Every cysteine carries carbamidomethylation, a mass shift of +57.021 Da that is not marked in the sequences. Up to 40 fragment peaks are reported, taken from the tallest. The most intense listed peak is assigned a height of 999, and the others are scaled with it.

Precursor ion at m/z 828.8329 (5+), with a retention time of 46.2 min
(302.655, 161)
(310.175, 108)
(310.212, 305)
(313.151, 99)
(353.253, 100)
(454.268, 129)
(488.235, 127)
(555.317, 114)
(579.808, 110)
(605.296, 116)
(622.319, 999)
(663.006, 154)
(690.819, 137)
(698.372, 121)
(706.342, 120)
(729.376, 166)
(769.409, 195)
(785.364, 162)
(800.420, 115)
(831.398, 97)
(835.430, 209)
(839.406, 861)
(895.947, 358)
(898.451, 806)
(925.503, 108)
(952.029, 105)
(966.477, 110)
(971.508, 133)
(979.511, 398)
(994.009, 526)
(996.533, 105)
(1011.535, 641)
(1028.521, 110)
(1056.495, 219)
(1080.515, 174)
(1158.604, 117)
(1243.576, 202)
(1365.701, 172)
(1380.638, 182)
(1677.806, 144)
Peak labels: 310.175 = y2 +YK | 622.319 = y5 +PTN | 835.430 = y8 +GGV | 966.477 = y9 +M | 1080.515 = y10 +N | 1243.576 = y11 +Y | 1380.638 = y12 +H | 690.819 = y12(2+) | 1677.806 = y15 +PTV | 839.406 = y15(2+) | 895.947 = y16(2+) +L | 994.009 = y18(2+) +PV | 663.006 = y18(3+) | 698.372 = b7 | 769.409 = b8 +A | 898.451 = b9 +E | 1011.535 = b10 +I | 1158.604 = b11 +F | 979.511 = b19(2+) | 605.296 = y5-NH3 | 302.655 = y5-H2O(2+) | 310.212 = internal-PVL | 313.151 = internal-PTN | 454.268 = internal-KEPV
Match: LPGISETAEIFAGVDVTKEPVPVLPTVHYNMGGVPTNYK
Estimated probability: 0.90
Mods: none
Mass error: -0.2 ppm
Bonds covered: 16 of 38
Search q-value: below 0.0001
Observed mass: 4139.128 Da

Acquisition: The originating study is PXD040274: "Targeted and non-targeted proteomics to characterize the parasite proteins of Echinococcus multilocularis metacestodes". Origin (species): Echinococcus multilocularis. Sample details: material: metacestode vesicle tissue; method: nanoLC C18, Q Exactive, data-dependent label-free. The protease used was trypsin. Fragmentation was done with HCD.